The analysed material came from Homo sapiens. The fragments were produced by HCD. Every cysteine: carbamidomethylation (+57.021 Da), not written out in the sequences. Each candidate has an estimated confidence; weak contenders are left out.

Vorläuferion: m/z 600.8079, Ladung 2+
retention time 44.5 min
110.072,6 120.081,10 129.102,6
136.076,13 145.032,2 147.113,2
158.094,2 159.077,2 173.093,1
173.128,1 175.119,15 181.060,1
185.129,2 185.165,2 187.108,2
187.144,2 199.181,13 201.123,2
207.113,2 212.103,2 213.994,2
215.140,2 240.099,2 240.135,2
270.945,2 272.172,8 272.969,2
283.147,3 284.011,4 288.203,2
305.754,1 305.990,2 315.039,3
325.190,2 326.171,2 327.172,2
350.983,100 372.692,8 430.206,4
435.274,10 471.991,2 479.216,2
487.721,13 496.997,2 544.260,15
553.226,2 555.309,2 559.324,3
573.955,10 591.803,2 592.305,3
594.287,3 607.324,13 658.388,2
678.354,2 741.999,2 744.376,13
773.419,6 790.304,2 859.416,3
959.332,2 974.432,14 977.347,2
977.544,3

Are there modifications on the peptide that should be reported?
None to report.

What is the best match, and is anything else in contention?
{"LLDDHGDFIR": "firm"}

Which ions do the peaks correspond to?
- 110.07: immonium H
- 120.08: immonium F
- 158.09: y1-NH3+
- 175.12: y1+
- 199.18: a2+
- 288.20: y2+
- 372.69: y6++
- 430.21: y7++
- 435.27: y3+
- 487.72: y8++
- 544.26: y9++
- 591.80: precursor-H2O++
- 592.31: precursor-H2O++ isotope
- 594.29: b5+
- 607.32: y5+
- 744.38: y6+
- 859.42: y7+
- 974.43: y8+

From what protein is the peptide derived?
Unconventional myosin-VI (MYO6, Q9UM54), residues 310 to 319.

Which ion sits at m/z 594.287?
m/z: 594.287 | Ion: b5+ | Description: the first 5 residues (LLDDH), charge 1+

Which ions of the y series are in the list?
y1, y2, y3, y5, y6, y7, y8 and y9.